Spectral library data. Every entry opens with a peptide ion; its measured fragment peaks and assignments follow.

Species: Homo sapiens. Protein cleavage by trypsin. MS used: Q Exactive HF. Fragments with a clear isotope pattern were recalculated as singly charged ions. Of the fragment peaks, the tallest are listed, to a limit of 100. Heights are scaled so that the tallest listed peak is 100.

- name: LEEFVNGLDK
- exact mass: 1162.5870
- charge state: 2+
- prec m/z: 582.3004
- 147.113/37 y1
- 153.103/10
- 157.134/10
- 158.092/8
- 160.615/6
- 169.134/9
- 173.128/60
- 175.119/33
- 183.076/6
- 183.113/7
- 185.092/9
- 185.128/9
- 185.165/9
- 187.144/41
- 197.128/24
- 198.086/6
- 201.124/34
- 205.097/16
- 213.158/6
- 215.139/100 a2
- 216.097/6
- 216.139/7
- 219.149/17
- 221.092/33
- 226.118/8
- 231.112/21
- 240.098/33
- 240.133/6
- 243.133/34 b2
- 244.130/8 y2-H2O
- 245.095/6
- 249.123/16
- 249.160/24
- 258.108/17
- 262.141/22 y2
- 288.133/53
- 289.155/16
- 289.191/25
- 306.144/34
- 317.186/16
- 322.185/13
- 323.142/9
- 323.189/24
- 357.175/17
- 360.192/9
- 369.126/9
- 372.179/11 b3
- 373.222/12
- 400.183/10 internal-NGLD
- 401.218/9
- 406.173/9
- 416.291/7
- 418.203/7
- 432.243/27 y4
- 436.227/9
- 451.196/23
- 469.209/8
- 482.203/7
- 519.256/12
- 529.254/12 y5-NH3
- 546.290/31 y5
- 564.275/16
- 608.928/6
- 645.353/20 y6
- 646.349/24
- 647.352/25
- 668.310/7
- 718.407/9
- 759.418/6
- 760.432/9
- 789.447/23
- 792.419/27 y7
- 861.484/15
- 875.462/7
- 903.465/16 y8-H2O
- 921.462/34 y8
- 962.525/32
- 1050.501/9 y9
$$$$
Assignment confidence: 99%

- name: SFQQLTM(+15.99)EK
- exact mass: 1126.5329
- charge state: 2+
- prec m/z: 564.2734
- 147.113/12 y1
- 155.082/3
- 158.093/3
- 162.092/6
- 165.102/2
- 173.128/13
- 175.119/9
- 183.077/2
- 195.088/4
- 197.128/2 internal-LT-H2O
- 200.104/5
- 201.087/3
- 201.124/5
- 202.082/2
- 207.113/100 a2
- 212.103/3
- 213.087/3
- 215.081/2
- 215.139/3 internal-LT
- 225.098/5
- 230.114/4
- 235.108/17 b2
- 235.145/3
- 239.113/6
- 240.098/11
- 240.134/4
- 243.133/3
- 244.093/2
- 244.166/3
- 246.156/3
- 257.124/6 internal-QQ
- 258.145/16 y2-H2O
- 276.158/14 y2
- 305.137/5
- 306.120/3
- 308.160/3
- 323.146/6
- 324.130/3
- 353.184/3
- 359.192/5 y3-CH4SO
- 361.159/2
- 363.168/7 b3
- 364.150/8
- 378.132/3 internal-TM(+15.99)E
- 379.175/6
- 380.193/2
- 389.241/5
- 423.190/11 y3
- 432.215/3
- 436.219/2
- 438.164/3
- 438.223/18 y7-H2O++
- 438.718/9
- 460.241/13 y4-CH4SO
- 474.195/5 b4-NH3
- 491.223/6 b4
- 500.285/2
- 506.229/2 y4-H2O
- 509.240/2
- 510.246/3
- 524.238/33 y4
- 537.241/15
- 544.311/6
- 547.221/2
- 552.303/8
- 560.275/12
- 573.325/14 y5-CH4SO
- 581.261/4
- 619.312/2 y5-H2O
- 637.322/24 y5
- 648.279/3
- 666.274/6
- 667.290/7
- 681.344/8
- 683.361/4
- 684.357/12
- 696.324/2
- 701.385/13 y6-CH4SO
- 737.321/15
- 747.373/6 y6-H2O
- 748.355/15 y6-NH3
- 752.390/6
- 753.388/9
- 760.328/2
- 765.380/15 y6
- 795.398/2
- 808.358/2
- 809.365/2
- 811.425/3
- 811.437/9
- 812.413/20
- 829.445/11 y7-CH4SO
- 858.403/8
- 863.412/2
- 864.417/5
- 875.421/5 y7-H2O
- 876.413/19 y7-NH3
- 893.443/9 y7
- 928.508/2
- 980.379/2
$$$$
Assignment confidence: 99%

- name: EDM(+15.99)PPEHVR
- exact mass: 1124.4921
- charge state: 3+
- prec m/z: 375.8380
- 147.113/12
- 151.481/6
- 159.114/7
- 175.119/39 y1
- 178.961/8
- 191.118/7
- 199.072/7
- 209.055/6
- 217.547/53
- 249.097/8
- 262.921/85
- 263.906/36
- 265.618/7
- 274.186/9 y2
- 280.932/100
- 281.916/40
- 304.878/13
- 319.174/22 y5++
- 322.888/51
- 323.019/12
- 323.871/13
- 340.898/28
- 343.681/11
- 345.224/11
- 358.067/9
- 393.852/11
- 411.247/10 y3
- 416.253/8
- 474.263/9
- 531.325/11
- 613.300/27
- 614.291/13
- 637.338/28 y5
- 734.394/36 y6
- 1025.480/20
- 1043.489/29
$$$$
Assignment confidence: 99%

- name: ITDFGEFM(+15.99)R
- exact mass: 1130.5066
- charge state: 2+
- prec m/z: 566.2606
- 147.112/14
- 152.107/8
- 155.081/10
- 157.097/10
- 157.133/15
- 158.092/15 y1-NH3
- 169.097/5
- 169.134/5
- 171.076/5
- 173.092/5
- 173.128/6
- 175.086/7
- 175.119/52 y1
- 183.112/10
- 183.149/6
- 185.092/10
- 185.128/8
- 185.165/6
- 186.088/7
- 186.121/4
- 187.143/44 a2
- 189.086/7
- 197.128/15 b2-H2O
- 199.180/16
- 200.139/8
- 201.123/14
- 213.086/5
- 213.123/7
- 215.139/32 b2
- 217.081/13
- 217.101/6
- 217.699/27
- 225.098/5
- 225.122/6
- 226.155/5
- 227.175/6
- 228.134/6
- 229.118/6
- 233.164/40
- 235.107/17
- 242.112/9
- 242.149/11
- 243.134/7
- 245.092/7
- 246.155/5
- 249.159/8
- 261.159/7
- 279.135/5
- 312.154/16 b3-H2O
- 330.164/10 b3
- 334.139/6 internal-FGE
- 338.181/4
- 405.224/11 y3-CH4SO
- 417.246/10
- 436.248/7
- 448.231/5
- 452.204/4 y3-NH3
- 466.241/26
- 469.220/6 y3
- 470.291/4
- 502.277/10
- 511.294/6
- 516.249/12 b5-H2O
- 534.264/6 b5
- 538.347/6
- 549.280/6
- 564.244/5
- 575.313/6
- 580.247/9 y4-H2O
- 581.263/33
- 591.285/52 y5-CH4SO
- 599.350/27
- 647.325/8
- 648.335/12
- 655.287/26 y5
- 663.314/11
- 670.379/6
- 686.382/7
- 728.335/46
- 738.355/88 y6-CH4SO
- 774.420/5
- 777.377/7
- 783.433/13
- 784.416/6
- 799.362/6
- 802.351/23 y6
- 826.362/7
- 836.364/5
- 840.454/64
- 852.458/10
- 853.382/100 y7-CH4SO
- 871.482/10
- 904.456/8
- 917.372/32 y7
- 936.416/11
- 939.459/5
- 954.426/61 y8-CH4SO
- 964.420/6
- 1018.419/8 y8
- 1019.476/6
$$$$
Assignment confidence: 99%